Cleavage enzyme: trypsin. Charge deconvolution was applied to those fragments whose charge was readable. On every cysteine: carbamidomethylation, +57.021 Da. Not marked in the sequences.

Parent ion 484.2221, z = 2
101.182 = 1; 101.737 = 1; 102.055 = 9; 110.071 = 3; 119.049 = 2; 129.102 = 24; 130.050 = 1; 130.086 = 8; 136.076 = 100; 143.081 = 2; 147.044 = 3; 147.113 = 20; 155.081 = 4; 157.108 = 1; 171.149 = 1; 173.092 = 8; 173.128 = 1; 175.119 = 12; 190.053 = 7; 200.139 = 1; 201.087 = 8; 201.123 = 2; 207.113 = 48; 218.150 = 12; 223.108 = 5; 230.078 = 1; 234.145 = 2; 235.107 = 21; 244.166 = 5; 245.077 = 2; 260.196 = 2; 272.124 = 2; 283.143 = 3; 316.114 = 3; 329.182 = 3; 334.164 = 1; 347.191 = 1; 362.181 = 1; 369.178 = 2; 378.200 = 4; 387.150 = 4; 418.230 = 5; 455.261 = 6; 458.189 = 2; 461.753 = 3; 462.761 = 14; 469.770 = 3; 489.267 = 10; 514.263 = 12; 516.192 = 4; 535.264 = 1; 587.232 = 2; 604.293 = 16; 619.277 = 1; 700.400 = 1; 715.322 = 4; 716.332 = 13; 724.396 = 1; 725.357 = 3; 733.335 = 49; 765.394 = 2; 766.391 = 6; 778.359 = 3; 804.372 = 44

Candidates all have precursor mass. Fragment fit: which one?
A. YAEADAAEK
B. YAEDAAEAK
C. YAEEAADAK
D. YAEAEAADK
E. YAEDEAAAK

Best fit: B
Matched b and y ions by option: 7 for A, 9 for B, 6 for C, 5 for D and 7 for E.

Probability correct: 99%
Marked peaks: 147.113 [y1], 218.150 [y2], 347.191 [y3], 418.230 [y4], 489.267 [y5], 604.293 [y6], 733.335 [y7], 804.372 [y8], 235.107 [b2], 129.102 [y1-H2O], 130.086 [y1-NH3], 200.139 [y2-H2O], 201.123 [y2-NH3], 329.182 [y3-H2O], 715.322 [y7-H2O], 207.113 [a2], 143.081 [internal AA], 173.092 [internal AE-CO], 201.087 [internal AE], 245.077 [internal ED], 272.124 [internal AAE], 316.114 [internal AED], 387.150 [internal AEDA], 102.055 [Imm-E], 136.076 [Imm-Y]